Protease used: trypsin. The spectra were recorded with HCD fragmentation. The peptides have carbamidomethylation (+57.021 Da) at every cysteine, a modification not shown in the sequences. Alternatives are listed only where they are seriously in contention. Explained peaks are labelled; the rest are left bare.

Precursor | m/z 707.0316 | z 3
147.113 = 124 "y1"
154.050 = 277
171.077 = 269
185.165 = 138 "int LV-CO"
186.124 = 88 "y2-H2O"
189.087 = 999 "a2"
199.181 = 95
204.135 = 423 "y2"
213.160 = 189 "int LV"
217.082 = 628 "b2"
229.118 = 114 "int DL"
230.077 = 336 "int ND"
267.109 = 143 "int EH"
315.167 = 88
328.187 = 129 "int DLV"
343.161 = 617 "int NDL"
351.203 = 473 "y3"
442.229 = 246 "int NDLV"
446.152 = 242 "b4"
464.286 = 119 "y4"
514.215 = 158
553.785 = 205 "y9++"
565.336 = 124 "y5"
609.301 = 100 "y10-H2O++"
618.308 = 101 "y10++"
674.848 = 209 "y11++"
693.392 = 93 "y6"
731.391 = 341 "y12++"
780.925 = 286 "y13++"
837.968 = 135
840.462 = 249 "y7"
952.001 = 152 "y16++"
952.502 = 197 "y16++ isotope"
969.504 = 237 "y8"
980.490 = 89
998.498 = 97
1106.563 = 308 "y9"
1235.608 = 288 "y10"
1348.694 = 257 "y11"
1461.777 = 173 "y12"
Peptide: SENDLVIIEHEFQTLFGK, probability 99%
Mods: none | Formula: C96H147N23O31 | Monoisotopic mass: 2118.0633 Da | Error: +4.5 ppm | Cleavages seen: 15 of 17 | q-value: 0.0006 | Residues the ladder does not order: S1-E2, N3-D4